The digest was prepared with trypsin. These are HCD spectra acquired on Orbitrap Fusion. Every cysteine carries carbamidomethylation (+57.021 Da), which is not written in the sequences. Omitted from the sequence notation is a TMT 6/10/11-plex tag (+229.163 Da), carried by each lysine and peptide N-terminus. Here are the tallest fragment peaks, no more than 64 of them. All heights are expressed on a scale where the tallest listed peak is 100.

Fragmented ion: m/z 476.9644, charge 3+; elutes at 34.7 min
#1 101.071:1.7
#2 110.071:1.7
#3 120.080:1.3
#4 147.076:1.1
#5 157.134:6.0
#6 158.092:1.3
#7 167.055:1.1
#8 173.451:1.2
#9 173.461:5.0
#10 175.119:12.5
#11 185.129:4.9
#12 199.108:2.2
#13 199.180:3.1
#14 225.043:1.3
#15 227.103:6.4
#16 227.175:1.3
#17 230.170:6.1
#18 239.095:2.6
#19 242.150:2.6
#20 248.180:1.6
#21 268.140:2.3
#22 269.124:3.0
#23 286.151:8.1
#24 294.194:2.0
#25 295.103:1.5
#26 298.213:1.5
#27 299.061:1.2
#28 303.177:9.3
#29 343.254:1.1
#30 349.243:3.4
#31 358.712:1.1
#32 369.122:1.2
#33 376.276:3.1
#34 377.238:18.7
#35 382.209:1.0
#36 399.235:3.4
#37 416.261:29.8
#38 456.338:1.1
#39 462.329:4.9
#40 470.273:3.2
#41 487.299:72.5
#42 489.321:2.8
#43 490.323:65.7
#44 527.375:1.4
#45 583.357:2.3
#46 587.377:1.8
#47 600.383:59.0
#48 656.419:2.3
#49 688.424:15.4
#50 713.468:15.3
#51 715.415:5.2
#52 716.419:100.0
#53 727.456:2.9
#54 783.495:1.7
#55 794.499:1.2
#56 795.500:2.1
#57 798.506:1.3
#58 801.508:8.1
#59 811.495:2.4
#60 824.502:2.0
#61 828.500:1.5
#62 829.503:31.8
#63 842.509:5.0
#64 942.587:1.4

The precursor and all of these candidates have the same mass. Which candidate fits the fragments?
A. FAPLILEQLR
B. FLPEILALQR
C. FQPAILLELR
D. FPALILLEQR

Answer: B, FLPEILALQR.

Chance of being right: 99%
Identified fragments: 175.12 y1, 303.18 y2, 416.26 y3, 487.30 y4, 600.38 y5, 713.47 y6, 842.51 y7, 377.24 b1, 490.32 b2, 587.38 b3, 716.42 b4, 829.50 b5, 942.59 b6, 158.09 y1-NH3, 286.15 y2-NH3, 399.24 y3-NH3, 470.27 y4-NH3, 583.36 y5-NH3, 824.50 y7-H2O, 811.50 b5-H2O, 349.24 a1, 462.33 a2, 688.42 a4, 801.51 a5, 157.13 internal-LA-CO, 185.13 internal-LA, 199.11 internal-PE-CO, 199.18 internal-IL-CO, 227.10 internal-PE, 227.18 internal-IL, 242.15 internal-LQ, 298.21 internal-ILA, 101.07 Q immonium, 120.08 F immonium, 230.17 intact tag